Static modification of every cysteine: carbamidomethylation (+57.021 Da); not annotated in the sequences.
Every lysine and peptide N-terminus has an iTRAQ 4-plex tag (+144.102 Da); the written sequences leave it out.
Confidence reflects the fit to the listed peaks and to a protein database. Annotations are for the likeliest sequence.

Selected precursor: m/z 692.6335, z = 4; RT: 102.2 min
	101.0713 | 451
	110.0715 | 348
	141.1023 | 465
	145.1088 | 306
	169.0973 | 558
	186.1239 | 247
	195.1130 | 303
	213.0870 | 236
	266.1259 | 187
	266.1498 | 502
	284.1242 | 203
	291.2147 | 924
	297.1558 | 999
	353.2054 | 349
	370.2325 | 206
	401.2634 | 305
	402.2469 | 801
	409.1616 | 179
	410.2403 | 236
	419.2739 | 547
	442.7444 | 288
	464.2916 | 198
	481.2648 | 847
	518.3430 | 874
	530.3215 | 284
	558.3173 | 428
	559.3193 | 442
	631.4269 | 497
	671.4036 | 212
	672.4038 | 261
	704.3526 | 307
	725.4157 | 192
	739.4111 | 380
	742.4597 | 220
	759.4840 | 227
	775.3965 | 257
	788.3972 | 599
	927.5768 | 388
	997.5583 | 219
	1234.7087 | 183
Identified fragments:
mz,ion
291.2147,y1
419.2739,y2
518.3430,y3
631.4269,y4
759.4840,y5
927.5768,y7
464.2916,y7 2+
353.2054,b2
481.2648,b3
704.3526,b11 2+
788.3972,b13 2+
401.2634,y2-H2O
402.2469,y2-NH3
742.4597,y5-NH3
775.3965,b6-H3PO4
739.4111,b13-H3PO4 2+
141.1023,internal-PA-CO
169.0973,internal-PA
195.1130,internal-PP
266.1259,internal-HQ
266.1498,internal-PAP
297.1558,internal-PAQ
410.2403,internal-PAQL
101.0713,imm. Q
110.0715,imm. H
145.1088,whole tag
ID: AHQPQS[Phospho]PARPIPAPPAPAQLVQK
Assignment confidence: 99%
Modified residues: phosphorylation on S6
Chemical formula: C116[13C]6H200N35[15N]2O34P
Theoretical neutral mass: 2766.4938 Da
Error: +4.0 ppm
Order not shown by the fragments: A1-H2, P4-I11, P12-A13, P14-A16, P17-A18

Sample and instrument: Origin (species): Mus musculus. Sample conditions: material: primary astrocytes; extract: singly phosphorylated peptides; fraction: 2. Proteins were digested with trypsin. MS/MS acquired on Q Exactive.